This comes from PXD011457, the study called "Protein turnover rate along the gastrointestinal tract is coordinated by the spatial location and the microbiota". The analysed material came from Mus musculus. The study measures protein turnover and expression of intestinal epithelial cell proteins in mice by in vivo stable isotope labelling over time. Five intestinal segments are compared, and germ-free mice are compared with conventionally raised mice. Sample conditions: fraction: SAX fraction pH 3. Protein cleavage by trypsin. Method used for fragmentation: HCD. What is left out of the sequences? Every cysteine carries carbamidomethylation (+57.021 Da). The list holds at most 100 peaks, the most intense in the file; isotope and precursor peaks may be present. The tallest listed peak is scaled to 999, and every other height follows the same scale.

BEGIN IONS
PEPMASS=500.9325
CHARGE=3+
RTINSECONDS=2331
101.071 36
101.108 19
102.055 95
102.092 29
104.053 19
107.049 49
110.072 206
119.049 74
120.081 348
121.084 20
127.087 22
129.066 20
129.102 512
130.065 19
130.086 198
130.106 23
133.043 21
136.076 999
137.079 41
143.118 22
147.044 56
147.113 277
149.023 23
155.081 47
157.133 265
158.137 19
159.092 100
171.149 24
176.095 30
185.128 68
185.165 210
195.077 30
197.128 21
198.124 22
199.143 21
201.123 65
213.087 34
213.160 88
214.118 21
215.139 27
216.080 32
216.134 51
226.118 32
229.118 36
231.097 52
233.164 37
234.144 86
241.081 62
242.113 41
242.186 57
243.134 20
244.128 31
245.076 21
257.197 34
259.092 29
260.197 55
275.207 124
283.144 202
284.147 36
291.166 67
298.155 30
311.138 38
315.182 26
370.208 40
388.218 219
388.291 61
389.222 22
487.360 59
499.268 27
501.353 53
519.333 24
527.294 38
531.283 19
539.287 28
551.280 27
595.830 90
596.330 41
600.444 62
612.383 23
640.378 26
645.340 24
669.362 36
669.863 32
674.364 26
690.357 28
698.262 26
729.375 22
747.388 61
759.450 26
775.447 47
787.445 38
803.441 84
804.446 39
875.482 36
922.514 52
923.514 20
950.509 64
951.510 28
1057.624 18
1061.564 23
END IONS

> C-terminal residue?
Lysine (K).

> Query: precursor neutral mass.
1499.776 Da; that is (m/z − 1.00728) times 3.

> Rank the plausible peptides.
YFIQREIYPGSK
How sure: 0.99
Alternatives: none found

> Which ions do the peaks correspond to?
101.071 (Imm-Q), 101.108 (Imm-K), 102.055 (Imm-E), 120.081 (Imm-F), 121.084 (Imm-F isotope), 127.087 (int(PG-CO)), 129.102 (y1-H2O), 130.086 (y1-NH3), 130.106 (y1-H2O isotope), 136.076 (Imm-Y), 137.079 (Imm-Y isotope), 147.113 (y1), 155.081 (int(PG)), 215.139 (int(EI-CO)), 216.134 (y2-H2O), 234.144 (y2), 242.113 (int(PGS)), 243.134 (int(EI)), 283.144 (a2), 284.147 (a2 isotope), 291.166 (y3), 311.138 (b2), 370.208 (y4-H2O), 388.218 (y4), 389.222 (y4 isotope), 527.294 (int(IQRE)), 539.287 (y9++), 551.280 (y5), 595.830 (y10++), 596.330 (y10++ isotope), 669.362 (y11++), 669.863 (y11++ isotope), 922.514 (a7), 923.514 (a7 isotope), 950.509 (b7), 951.510 (b7 isotope)

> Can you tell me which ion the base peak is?
That's Imm-Y at m/z 136.076, in other words the immonium ion of tyrosine.

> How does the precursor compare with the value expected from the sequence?
Calculated m/z 500.9330 implies an error of -1.1 ppm.

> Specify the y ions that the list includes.
y1, y2, y3, y4, y5, y9, y10 and y11.